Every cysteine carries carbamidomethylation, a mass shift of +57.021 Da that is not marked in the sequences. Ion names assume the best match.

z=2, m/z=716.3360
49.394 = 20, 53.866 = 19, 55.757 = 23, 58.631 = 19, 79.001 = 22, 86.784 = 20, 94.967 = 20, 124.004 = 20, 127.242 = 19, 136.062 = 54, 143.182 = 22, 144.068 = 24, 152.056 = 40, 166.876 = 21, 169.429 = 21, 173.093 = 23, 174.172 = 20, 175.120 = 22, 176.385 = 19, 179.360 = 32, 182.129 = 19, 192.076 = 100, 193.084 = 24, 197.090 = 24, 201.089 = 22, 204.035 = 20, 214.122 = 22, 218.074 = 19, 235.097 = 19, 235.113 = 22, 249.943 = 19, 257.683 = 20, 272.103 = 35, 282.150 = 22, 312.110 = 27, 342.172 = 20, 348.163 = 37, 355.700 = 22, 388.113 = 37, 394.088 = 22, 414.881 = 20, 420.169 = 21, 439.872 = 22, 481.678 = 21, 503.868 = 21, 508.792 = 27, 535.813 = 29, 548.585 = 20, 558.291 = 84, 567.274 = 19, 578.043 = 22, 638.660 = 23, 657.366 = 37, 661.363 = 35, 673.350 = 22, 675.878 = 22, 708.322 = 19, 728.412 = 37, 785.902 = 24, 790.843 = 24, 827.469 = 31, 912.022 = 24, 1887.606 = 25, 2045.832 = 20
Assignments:
- y1, 175.120
- y5, 558.291
- y6, 657.366
- y7, 728.412
- y8, 827.469
- b2, 201.089
- y3-17, 342.172
- y7-18^2, 355.700
- a2, 173.093
Potential peptides:
* EASSDDVAVQAPSR 0.90
Modified residues: none
Theoretical neutral mass: 1430.6638 Da
Share of listed intensity explained: 18%
Backbone bonds with an ion: 6 of 13
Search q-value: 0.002
Protein: Uncharacterized protein (CHLRE_05g242858v5, A0A2K3DSE3)
Protein positions: 1023-1036

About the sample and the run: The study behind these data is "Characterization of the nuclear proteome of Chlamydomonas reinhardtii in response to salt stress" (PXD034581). The sample originates from Chlamydomonas reinhardtii. Digestion enzyme: trypsin. MS used: maXis.